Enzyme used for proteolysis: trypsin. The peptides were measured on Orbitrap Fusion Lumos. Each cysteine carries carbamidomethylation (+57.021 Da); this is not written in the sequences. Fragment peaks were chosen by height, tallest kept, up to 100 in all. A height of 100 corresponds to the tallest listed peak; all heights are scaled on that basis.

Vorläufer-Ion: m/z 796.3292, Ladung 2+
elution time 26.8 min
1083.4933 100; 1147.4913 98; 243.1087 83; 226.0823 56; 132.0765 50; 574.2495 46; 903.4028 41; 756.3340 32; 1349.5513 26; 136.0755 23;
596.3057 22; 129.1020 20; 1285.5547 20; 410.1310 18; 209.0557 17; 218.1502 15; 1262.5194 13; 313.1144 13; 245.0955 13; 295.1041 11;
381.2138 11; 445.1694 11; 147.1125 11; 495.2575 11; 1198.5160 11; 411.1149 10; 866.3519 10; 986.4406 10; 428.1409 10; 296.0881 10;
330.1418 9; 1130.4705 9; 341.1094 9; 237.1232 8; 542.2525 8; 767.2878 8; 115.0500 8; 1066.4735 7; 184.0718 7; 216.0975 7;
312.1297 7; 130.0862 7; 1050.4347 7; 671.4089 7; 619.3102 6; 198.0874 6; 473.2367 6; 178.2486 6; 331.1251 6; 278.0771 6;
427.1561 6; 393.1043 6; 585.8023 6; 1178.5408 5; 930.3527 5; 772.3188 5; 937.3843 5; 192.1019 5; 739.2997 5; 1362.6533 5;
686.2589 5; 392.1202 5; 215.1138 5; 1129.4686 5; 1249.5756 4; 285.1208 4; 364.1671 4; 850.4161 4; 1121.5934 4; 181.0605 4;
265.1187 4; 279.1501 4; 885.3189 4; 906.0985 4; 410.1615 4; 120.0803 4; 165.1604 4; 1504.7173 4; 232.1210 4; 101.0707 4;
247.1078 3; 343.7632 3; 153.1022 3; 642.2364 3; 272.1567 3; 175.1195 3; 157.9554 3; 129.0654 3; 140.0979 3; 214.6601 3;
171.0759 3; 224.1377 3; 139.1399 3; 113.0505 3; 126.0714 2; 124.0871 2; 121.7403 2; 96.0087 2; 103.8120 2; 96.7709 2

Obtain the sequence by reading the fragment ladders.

Neutral mass 1590.644 Da (precursor m/z 796.3292, 2+).

With water plus a proton (19.018) as the starting point, the y ladder from the C-terminus reads:
y1 147.1125: +128.0947 = K
y2 218.1502: +71.0377 = A
y3 381.2138: +163.0636 = Y
y4 495.2575: +114.0437 = N
y5 596.3057: +101.0482 = T
y6 756.3340: +160.0283 = C(+57.02)
y7 903.4028: +147.0688 = F
y8 1050.4347: +147.0319 = M(+15.99)
y9 1147.4913: +97.0566 = P
y10 1262.5194: +115.0281 = D
y11 1349.5513: +87.0319 = S
Last y ion to whole peptide (MH+): 242.10 = possibly N + Q (order not shown)

b ladder from the N-terminus, baseline proton = 1.007:
b2 243.1087: +242.1014 = possibly N + Q (order not shown)
b3 330.1418: +87.0331 = S
b4 445.1694: +115.0276 = D

That gives (242.1014 Da)SDPM(ox)FCTNYAK; these steps do not settle the rest.

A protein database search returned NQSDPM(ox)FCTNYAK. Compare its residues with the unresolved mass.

NQ weighs 242.102, for the gap of 242.1014.
The whole peptide comes to 1590.644 Da, against 1590.644 measured.

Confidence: 0.99
Peak assignments:
- 147.1125: y1 +K
- 218.1502: y2 +A
- 381.2138: y3 +Y
- 495.2575: y4 +N
- 596.3057: y5 +T
- 756.3340: y6 +C
- 903.4028: y7 +F
- 1050.4347: y8 +M(ox)
- 1147.4913: y9 +P
- 574.2495: y9^2
- 1262.5194: y10 +D
- 1349.5513: y11 +S
- 243.1087: b2 +NQ
- 330.1418: b3 +S
- 445.1694: b4 +D
- 129.1020: y1-H2O
- 130.0862: y1-NH3
- 986.4406: y8-CH4SO
- 1083.4933: y9-CH4SO
- 1130.4705: y9-NH3
- 542.2525: y9-CH4SO^2
- 1198.5160: y10-CH4SO
- 1285.5547: y11-CH4SO
- 226.0823: b2-NH3
- 312.1297: b3-H2O
- 313.1144: b3-NH3
- 427.1561: b4-H2O
- 428.1409: b4-NH3
- 215.1138: a2
- 198.0874: internal QS-H2O
- 216.0975: internal QS
- 245.0955: internal PM(ox)
- 331.1251: internal QSD
- 767.2878: internal PM(ox)FCTN
- 101.0707: immonium Q
- 120.0803: immonium F
- 136.0755: immonium Y